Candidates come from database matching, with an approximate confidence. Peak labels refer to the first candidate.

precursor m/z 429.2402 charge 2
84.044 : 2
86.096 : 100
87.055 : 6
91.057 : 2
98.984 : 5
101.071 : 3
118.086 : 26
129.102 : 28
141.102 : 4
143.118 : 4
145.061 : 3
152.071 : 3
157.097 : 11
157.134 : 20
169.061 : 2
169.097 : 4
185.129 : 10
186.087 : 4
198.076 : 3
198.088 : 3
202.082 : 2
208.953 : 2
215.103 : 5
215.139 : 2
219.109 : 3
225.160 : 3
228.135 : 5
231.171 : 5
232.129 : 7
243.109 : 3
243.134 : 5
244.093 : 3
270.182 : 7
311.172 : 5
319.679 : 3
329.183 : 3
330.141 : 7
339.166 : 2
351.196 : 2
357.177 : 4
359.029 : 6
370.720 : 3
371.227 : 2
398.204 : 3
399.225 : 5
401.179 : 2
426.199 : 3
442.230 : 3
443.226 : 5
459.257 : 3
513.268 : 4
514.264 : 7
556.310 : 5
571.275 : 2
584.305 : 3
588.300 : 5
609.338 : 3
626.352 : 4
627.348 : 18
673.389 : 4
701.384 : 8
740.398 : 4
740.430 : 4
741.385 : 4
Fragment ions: [(84.044, "immonium E-H2O"), (86.096, "immonium L/I"), (87.055, "immonium N"), (118.086, "y1+"), (129.102, "a2+"), (157.097, "b2+"), (215.103, "y2-NH3+"), (215.139, "int IE-CO"), (228.135, "int LN"), (232.129, "y2+"), (243.134, "int IE"), (244.093, "int EGG"), (270.182, "b3+"), (357.177, "int IEGG"), (371.227, "a4+"), (399.225, "b4+"), (442.230, "y5-NH3+"), (459.257, "y5+"), (513.268, "b6+"), (571.275, "y6-NH3+"), (588.300, "y6+"), (626.352, "b7+"), (701.384, "y7+"), (740.398, "b8+")]
Sequence: GVIEGGLNV - 99%
Mods: none
Precursor mass error: +0.5 ppm
Matched intensity: 58%
From protein: Poly(rC)-binding protein 2 (PCBP2, Q15366)
Location: 4-12
Stretches of unproven order: G1-V2

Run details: Sampled organism(s): Homo sapiens. Conditions of this sample: run type: fraction series; strain: SK-N-MC expressing HLA-A*02:01; material: cells; health: Ewing sarcoma; treatment: interferon gamma; dose: 100 IU/mL; time: 24 h; extract: HLA class I peptides (bb7.2 immunoprecipitation); fraction: 9. The peptides under study were measured in the absence of a protease digestion step. The spectra come from Orbitrap Fusion, and fragmentation was by HCD.